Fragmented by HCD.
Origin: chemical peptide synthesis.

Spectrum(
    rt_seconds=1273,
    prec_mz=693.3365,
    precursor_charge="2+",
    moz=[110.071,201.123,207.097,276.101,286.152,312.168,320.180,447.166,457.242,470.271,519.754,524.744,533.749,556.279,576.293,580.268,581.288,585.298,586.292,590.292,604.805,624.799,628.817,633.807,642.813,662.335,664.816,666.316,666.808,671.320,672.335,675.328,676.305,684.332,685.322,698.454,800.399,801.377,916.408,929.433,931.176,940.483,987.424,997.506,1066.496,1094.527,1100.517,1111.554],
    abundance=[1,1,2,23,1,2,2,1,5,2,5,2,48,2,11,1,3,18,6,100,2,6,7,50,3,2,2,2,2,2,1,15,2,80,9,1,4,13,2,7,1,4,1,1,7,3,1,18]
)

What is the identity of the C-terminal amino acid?
Threonine, written T.

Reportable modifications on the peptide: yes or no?
No, nothing to report.

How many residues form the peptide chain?
A total of 12 residues.

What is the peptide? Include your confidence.
ERIADSQEHIST 99%

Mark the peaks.
110.071,imm(H)
201.123,int(IS)
207.097,y2
286.152,b2
320.180,y3
457.242,y4
470.271,b4
524.744,b9-18^2+
533.749,b9^2+
581.288,b10-18^2+
585.298,b5
586.292,y5
590.292,b10^2+
624.799,b11-18^2+
628.817,y11^2+
633.807,b11^2+
672.335,b6
684.332,precursor-18^2+
800.399,b7
801.377,y7
916.408,y8
929.433,b8
987.424,y9
1066.496,b9
1100.517,y10
Probable second peptide in the scan: INQEREGIGNPC[Carbamidomethyl] (2+, m/z 693.82): y2 276.101, y4 447.166, b8 940.483, b9 997.506, b10 1111.554